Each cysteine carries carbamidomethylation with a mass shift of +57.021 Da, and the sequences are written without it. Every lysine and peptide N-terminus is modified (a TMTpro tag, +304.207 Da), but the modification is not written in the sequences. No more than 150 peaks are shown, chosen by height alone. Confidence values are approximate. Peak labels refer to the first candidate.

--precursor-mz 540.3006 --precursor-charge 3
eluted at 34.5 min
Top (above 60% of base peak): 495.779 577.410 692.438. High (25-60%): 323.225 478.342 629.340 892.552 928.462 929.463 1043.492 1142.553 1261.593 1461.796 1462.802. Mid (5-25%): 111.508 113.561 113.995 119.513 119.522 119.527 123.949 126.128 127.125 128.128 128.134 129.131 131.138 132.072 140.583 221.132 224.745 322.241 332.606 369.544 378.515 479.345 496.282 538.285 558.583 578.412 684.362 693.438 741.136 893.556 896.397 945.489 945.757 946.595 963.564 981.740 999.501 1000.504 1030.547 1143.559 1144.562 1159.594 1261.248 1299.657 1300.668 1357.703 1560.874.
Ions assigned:
629.340 y5
928.462 z8
1043.492 z9 +D
1142.553 z10 +V
495.779 b6 2+
478.342 c1 +R
577.410 c2 +V
692.438 c3 +D
892.552 c5 +TV
1461.796 c10
1143.559 z10+H
126.128 tag reporter
127.125 tag reporter
128.128 tag reporter
128.134 tag reporter
129.131 tag reporter
131.138 tag reporter
479.345 c1 M+1
496.282 b6 2+ M+1
578.412 c2 M+1
693.438 c3 M+1
893.556 c5 M+1
929.463 z8 M+1
1144.562 z10+H M+1
1462.802 c10 M+1
Best match: RVDTVDPPYPR 99%
Modified residues: only the fixed ones
Calculated monoisotopic mass: 1617.8799 Da
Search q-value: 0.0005
From protein: Vitronectin (VTN, P04004)
Residues: 453-463
Species: Homo sapiens
Precursor neutral mass: 1617.880 Da

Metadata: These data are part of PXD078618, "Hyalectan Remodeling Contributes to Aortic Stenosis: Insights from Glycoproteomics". Sample species: Homo sapiens. Enzyme used for proteolysis: trypsin. Peptides were fragmented with EThcD and the spectra were recorded on Orbitrap Ascend.